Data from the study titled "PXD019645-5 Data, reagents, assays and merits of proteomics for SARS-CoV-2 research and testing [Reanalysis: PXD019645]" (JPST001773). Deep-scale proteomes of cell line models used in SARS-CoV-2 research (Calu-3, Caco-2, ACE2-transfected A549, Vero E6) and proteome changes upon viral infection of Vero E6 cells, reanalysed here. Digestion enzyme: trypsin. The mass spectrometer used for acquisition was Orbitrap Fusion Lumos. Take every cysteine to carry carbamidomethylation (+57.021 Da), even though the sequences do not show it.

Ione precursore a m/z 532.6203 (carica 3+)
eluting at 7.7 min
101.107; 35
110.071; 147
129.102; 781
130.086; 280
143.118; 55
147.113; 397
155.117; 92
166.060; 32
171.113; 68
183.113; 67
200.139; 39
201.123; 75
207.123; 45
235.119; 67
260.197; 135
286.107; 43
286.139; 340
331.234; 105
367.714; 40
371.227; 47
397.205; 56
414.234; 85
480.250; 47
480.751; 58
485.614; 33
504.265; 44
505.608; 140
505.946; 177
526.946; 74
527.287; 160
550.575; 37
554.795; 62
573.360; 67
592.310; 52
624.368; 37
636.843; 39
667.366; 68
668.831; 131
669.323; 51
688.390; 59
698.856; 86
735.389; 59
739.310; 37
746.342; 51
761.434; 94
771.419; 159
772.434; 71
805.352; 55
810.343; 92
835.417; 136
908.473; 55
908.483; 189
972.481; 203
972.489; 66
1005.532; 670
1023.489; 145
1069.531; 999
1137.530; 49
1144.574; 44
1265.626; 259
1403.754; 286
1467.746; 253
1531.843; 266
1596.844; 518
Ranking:
- KAVDIPHM(ox)DIEALK (confidence 99%)
Modified residues: oxidation on M8 | Elemental formula: C70H118N18O22S | Calculated mass: 1594.8389 Da | Mass error: +0.1 ppm | Share of listed intensity explained: 72% | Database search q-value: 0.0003 | Precursor neutral mass: 1594.839 Da | Order not shown by the fragments: V3-D4, I10-E11
Identified fragments:
101.107; 35 a1
110.071; 147 Imm-H
129.102; 781 y1-H2O
130.086; 280 y1-NH3
143.118; 55 internal-AV-CO
147.113; 397 y1
155.117; 92 unknown
166.060; 32 unknown
171.113; 68 internal-AV
183.113; 67 b2-NH3
200.139; 39 b2
201.123; 75 unknown
207.123; 45 internal-PH-CO
235.119; 67 internal-PH
260.197; 135 y2
286.107; 43 unknown
286.139; 340 internal-AVD
331.234; 105 y3
367.714; 40 unknown
371.227; 47 unknown
397.205; 56 b4-NH3
414.234; 85 b4
480.250; 47 unknown
480.751; 58 unknown
485.614; 33 unknown
504.265; 44 unknown
505.608; 140 unknown
505.946; 177 unknown
526.946; 74 p-NH3^3+
527.287; 160 unknown
550.575; 37 unknown
554.795; 62 unknown
573.360; 67 y5
592.310; 52 unknown
624.368; 37 b6
636.843; 39 unknown
667.366; 68 unknown
668.831; 131 b12^2+
669.323; 51 unknown
688.390; 59 y6
698.856; 86 y12^2+
735.389; 59 unknown
739.310; 37 internal-PHM(ox)DIE
746.342; 51 unknown
761.434; 94 b7
771.419; 159 y7-CH4SO
772.434; 71 unknown
805.352; 55 unknown
810.343; 92 unknown
835.417; 136 y7
908.473; 55 b8
908.483; 189 y8-CH4SO
972.481; 203 y8
972.489; 66 unknown
1005.532; 670 y9-CH4SO
1023.489; 145 b9
1069.531; 999 y9
1137.530; 49 unknown
1144.574; 44 unknown
1265.626; 259 b11
1403.754; 286 y13-CH4SO
1467.746; 253 y13
1531.843; 266 unknown
1596.844; 518 unknown